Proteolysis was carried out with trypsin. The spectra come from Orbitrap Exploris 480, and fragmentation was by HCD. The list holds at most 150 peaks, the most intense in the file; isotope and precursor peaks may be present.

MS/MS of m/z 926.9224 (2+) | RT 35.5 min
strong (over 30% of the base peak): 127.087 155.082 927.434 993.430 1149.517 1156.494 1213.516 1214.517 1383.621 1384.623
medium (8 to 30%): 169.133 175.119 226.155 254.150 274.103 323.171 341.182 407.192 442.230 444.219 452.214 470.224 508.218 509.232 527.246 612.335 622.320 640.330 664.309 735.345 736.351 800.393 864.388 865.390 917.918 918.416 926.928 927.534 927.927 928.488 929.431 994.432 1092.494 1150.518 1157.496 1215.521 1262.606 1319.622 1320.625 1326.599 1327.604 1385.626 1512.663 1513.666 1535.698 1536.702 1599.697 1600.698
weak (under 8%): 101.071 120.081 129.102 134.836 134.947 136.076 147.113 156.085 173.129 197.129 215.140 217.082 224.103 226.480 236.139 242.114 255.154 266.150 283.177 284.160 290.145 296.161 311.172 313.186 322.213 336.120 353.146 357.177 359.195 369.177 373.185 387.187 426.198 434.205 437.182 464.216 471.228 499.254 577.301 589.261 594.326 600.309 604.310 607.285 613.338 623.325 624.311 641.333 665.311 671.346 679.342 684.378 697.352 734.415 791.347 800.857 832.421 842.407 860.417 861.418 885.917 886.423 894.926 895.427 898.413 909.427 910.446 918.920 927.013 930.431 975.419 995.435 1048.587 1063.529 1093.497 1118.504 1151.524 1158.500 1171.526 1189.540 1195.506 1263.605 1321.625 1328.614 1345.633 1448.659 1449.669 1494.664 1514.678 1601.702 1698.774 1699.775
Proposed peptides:
* GPVSQ(deam)GLGYEEAGVAM(ox)DR (99%)
Modified residues: deamidation on Q5 and oxidation on M16; Theoretical neutral mass: 1851.8309 Da; Precursor error: -0.3 ppm; Backbone bonds with an ion: 17 of 17; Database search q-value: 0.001; Source protein: Dihydrolipoyl dehydrogenase (lpdA, D6AXU6); Residues: 268-285; Protein's organism: Streptomyces albidoflavus; Order not shown by the fragments: none
Annotation: a2 (127.09), immonium Y (136.08), b2 (155.08), b2 iso1 (156.09), int PV-CO (169.13), y1 (175.12), int PV (197.13), int SQ(deam) (217.08), a3 (226.16), b3-H2O (236.14), b3 (254.15), b3 iso1 (255.15), int PVS-H2O (266.15), int SQ(deam)G (274.10), int PVS (284.16), y2 (290.15), a4 (313.19), b4-H2O (323.17), b4 (341.18), int Q(deam)GLG (357.18), y3-CH4SO (373.19), int SQ(deam)GL (387.19), y3 (437.18), a5 (442.23), y4-CH4SO (444.22), b5-H2O (452.21), b5 (470.22), b5 iso1 (471.23), a6 (499.25), y4 (508.22), b6-H2O (509.23), b6 (527.25), y6-CH4SO (600.31), y5 (607.29), a7 (612.34), a7 iso1 (613.34), b7-H2O (622.32), b7-H2O iso1 (623.33), b7 (640.33), b7 iso1 (641.33), y6 (664.31), y6 iso1 (665.31), y7-CH4SO (671.35), b8-H2O (679.34), b8 (697.35), y7 (735.35), y7 iso1 (736.35), y15-H2O^2+ (791.35), y8-CH4SO (800.39), a9 (832.42), b9-H2O (842.41), b9 (860.42), b9 iso1 (861.42), y8 (864.39), y8 iso1 (865.39), precursor-CH4SO^2+ (894.93), precursor-CH4SO^2+ iso1 (895.43), y17^2+ (898.41), precursor-H2O^2+ (917.92), precursor-H2O^2+ iso1 (918.42), precursor-H2O^2+ iso2 (918.92), precursor^2+ (926.93), precursor^2+ iso1 (927.43), y9-CH4SO (929.43), y9-CH4SO iso1 (930.43), y9-H2O (975.42), y9 (993.43), y9 iso1 (994.43), y9 iso2 (995.44), y10-CH4SO (1092.49), y10-CH4SO iso1 (1093.50), b11 (1118.50), y11-CH4SO (1149.52), y11-CH4SO iso1 (1150.52), y11-CH4SO iso2 (1151.52), y10 (1156.49), y10 iso1 (1157.50), y10 iso2 (1158.50), b12-H2O (1171.53), b12 (1189.54), y11-H2O (1195.51), y11 (1213.52), y11 iso1 (1214.52), y11 iso2 (1215.52), y12-CH4SO (1262.61), y12-CH4SO iso1 (1263.61), y13-CH4SO (1319.62), y13-CH4SO iso1 (1320.63), y13-CH4SO iso2 (1321.63), y12 (1326.60), y12 iso1 (1327.60), y12 iso2 (1328.61), b14 (1345.63), y13 (1383.62), y13 iso1 (1384.62), y13 iso2 (1385.63), y14-CH4SO (1448.66), y14-CH4SO iso1 (1449.67), y14-H2O (1494.66), y14 (1512.66), y14 iso1 (1513.67), y14 iso2 (1514.68), y15-CH4SO (1535.70), y15-CH4SO iso1 (1536.70), y15 (1599.70), y15 iso1 (1600.70), y15 iso2 (1601.70), y16 (1698.77), y16 iso1 (1699.78)